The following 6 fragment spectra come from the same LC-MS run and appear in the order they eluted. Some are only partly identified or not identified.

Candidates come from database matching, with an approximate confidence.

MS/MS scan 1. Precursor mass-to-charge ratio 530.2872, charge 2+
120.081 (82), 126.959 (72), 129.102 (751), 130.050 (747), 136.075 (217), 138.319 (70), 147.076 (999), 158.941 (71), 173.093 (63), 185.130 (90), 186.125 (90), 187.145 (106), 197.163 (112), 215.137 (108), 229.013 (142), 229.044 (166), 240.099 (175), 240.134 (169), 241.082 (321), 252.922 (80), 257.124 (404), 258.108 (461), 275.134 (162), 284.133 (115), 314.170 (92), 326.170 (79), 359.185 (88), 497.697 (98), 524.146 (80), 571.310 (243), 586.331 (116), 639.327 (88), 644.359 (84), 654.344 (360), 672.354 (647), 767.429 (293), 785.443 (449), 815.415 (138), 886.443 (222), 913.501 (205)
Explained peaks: 130.050 y1-NH3; 147.076 y1; 185.130 internal-LA; 187.145 internal-TL-CO; 215.137 internal-TL; 240.134 b2-H2O; 257.124 y2-H2O; 258.108 y2-NH3; 275.134 y2; 314.170 internal-ELA; 571.310 b5; 644.359 a6; 654.344 b6-H2O; 672.354 b6; 767.429 b7-H2O; 785.443 b7; 913.501 b8
Putative peptide: KELAETLQQ
Match confidence: 0.99
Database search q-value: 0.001

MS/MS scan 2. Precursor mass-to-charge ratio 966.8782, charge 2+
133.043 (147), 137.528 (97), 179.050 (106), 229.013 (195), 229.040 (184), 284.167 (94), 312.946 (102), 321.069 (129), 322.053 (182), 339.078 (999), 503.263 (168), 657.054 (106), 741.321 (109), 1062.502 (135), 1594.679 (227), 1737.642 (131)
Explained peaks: 133.043 C(cam) immonium; 179.050 y1; 321.069 y2-H2O; 339.078 y2; 503.263 b4; 1594.679 b14
Putative peptide: KC(cam)TLTQDSQC(cam)SDGLC(cam)C(cam)
Match confidence: 0.90
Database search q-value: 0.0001

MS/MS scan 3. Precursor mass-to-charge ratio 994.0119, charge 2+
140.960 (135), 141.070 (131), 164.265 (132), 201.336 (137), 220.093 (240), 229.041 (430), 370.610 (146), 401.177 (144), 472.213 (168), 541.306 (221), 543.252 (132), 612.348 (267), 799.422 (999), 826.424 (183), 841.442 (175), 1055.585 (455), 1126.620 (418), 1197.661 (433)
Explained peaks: 220.093 y2; 401.177 internal-ASQN; 541.306 b6; 612.348 b7; 799.422 b17++; 826.424 b18-NH3++; 841.442 b9; 1055.585 b11; 1126.620 b12; 1197.661 b13
Putative peptide: KQAAAAATQTIAASQNAAVSN
Match confidence: 0.90
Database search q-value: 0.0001

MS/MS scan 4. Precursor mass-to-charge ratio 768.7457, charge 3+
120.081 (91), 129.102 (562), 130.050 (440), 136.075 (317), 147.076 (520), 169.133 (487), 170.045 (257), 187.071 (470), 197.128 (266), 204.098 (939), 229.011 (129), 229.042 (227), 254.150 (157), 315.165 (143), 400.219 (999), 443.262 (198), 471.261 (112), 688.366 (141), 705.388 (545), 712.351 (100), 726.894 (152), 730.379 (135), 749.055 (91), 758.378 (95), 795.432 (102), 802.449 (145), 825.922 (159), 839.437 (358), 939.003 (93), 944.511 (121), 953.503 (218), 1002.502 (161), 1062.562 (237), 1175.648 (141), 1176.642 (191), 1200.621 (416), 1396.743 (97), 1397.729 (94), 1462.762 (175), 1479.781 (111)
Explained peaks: 130.050 y1-NH3; 136.075 Y immonium; 147.076 y1; 169.133 internal-VP-CO; 187.071 y2-NH3; 197.128 internal-VP; 204.098 y2; 254.150 internal-GVP; 315.165 internal-TVN; 400.219 y4; 471.261 internal-PPYI; 688.366 b6-NH3; 705.388 b6; 802.449 b7; 1062.562 b9; 1175.648 b10; 1176.642 b10 13C; 1462.762 b13
Putative peptide: KVTVNYPPYISEAKGTGVPVGQ
Match confidence: 0.90
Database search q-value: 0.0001

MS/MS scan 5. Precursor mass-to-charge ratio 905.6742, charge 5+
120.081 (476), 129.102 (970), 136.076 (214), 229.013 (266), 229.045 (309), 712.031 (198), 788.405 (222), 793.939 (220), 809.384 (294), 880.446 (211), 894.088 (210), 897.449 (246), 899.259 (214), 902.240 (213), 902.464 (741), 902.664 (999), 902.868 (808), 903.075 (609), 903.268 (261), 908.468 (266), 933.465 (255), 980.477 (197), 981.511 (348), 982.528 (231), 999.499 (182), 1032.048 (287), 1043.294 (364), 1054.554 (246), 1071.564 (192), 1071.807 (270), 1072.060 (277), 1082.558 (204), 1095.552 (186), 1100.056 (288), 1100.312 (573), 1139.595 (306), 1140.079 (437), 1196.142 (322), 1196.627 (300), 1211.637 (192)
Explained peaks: 120.081 F immonium; 712.031 b19+++; 793.939 y14++; 981.511 y17++; 1032.048 y18++; 1082.558 y19++; 1139.595 y20++; 1196.142 y21++
Putative peptide: KDLAGC(cam)IHGLSNVKLNEHFLNTTDFLDTIKSNLDRALGRQ
Match confidence: 0.60
Alternative assignments: other 0.40

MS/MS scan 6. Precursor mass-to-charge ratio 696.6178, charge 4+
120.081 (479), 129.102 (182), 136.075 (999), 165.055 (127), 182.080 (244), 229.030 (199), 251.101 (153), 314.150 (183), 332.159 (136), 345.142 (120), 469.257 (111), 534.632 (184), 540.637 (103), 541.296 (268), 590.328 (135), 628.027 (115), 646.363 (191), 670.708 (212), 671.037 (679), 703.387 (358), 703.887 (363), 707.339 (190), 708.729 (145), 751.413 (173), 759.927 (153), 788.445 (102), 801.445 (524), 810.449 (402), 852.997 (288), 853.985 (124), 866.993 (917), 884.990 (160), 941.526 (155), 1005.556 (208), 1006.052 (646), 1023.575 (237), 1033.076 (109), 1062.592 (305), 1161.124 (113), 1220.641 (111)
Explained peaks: 120.081 F immonium; 136.075 Y immonium; 182.080 y1; 314.150 internal-PFS-H2O; 332.159 internal-PFS; 345.142 y2; 469.257 b13+++; 540.637 b15+++; 541.296 b10++; 646.363 b12++; 703.387 b13++; 703.887 b13++ 13C; 707.339 internal-PFSFID; 751.413 b14-NH3++; 759.927 b14++; 801.445 b15-H2O++; 810.449 b15++; 866.993 b16++; 1023.575 b19-H2O++
Putative peptide: KRAAAPDRTNPLNITLPFSFIDYY
Match confidence: 0.90
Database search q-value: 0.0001

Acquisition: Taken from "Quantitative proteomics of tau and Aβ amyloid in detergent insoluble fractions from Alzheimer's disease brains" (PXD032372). The sample analysed here came from Homo sapiens. Sarkosyl-insoluble pellets from frontal cortex of Alzheimer's disease brains were analysed by quantitative proteomics to measure amyloid-beta and tau peptides and their modifications. All runs are from AD brains; there is no control group. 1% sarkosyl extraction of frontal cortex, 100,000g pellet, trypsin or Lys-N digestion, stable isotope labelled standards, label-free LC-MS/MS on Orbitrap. The sample: material: frontal cortex; clinical group: Alzheimer's disease. Cleavage enzyme: Lys-N. The peptide ions were fragmented by HCD; the mass spectrometer was Orbitrap Eclipse.